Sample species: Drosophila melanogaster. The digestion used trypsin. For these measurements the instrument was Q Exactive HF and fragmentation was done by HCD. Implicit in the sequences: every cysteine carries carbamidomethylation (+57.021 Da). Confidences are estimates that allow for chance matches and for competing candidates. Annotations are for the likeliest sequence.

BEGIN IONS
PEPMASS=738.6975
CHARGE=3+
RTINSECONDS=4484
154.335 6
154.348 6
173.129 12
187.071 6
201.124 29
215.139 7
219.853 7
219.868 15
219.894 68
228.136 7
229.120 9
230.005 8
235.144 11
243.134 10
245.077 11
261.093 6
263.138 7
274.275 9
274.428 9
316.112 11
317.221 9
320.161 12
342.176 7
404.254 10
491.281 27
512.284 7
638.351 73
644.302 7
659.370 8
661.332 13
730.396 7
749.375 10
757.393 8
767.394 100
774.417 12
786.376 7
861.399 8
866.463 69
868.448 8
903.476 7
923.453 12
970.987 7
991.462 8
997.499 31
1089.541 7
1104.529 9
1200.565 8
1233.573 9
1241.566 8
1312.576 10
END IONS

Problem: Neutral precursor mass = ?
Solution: The expression (m/z − 1.00728) × 3 evaluates to 2213.071 Da.

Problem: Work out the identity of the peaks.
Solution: 317.22 -> y3+ +GLK, 404.25 -> y4+ +S, 491.28 -> y5+ +S, 638.35 -> y6+ +F, 767.39 -> y7+ +E, 866.46 -> y8+ +V, 997.50 -> y9+ +M, 1241.57 -> y11+ +DE, 263.14 -> b2+ +VY, 320.16 -> b3+ +G, 661.33 -> b6+ +LNN, 774.42 -> b7+ +I, 749.38 -> y7-H2O+, 644.30 -> b6-NH3+, 757.39 -> b7-NH3+, 1200.57 -> b11-NH3+, 235.14 -> a2+, 187.07 -> internal AD, 201.12 -> internal VE-CO, 228.14 -> internal LN, 229.12 -> internal VE, 245.08 -> internal DE, 261.09 -> internal EM, 316.11 -> internal ADE, 342.18 -> internal LNN

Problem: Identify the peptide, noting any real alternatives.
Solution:
1. VYGLNNIQADEMVEFSSGLK: secure, 99%

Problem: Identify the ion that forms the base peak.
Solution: The m/z 767.394 peak is y7+, meaning the last 7 residues (EFSSGLK), charge 1+.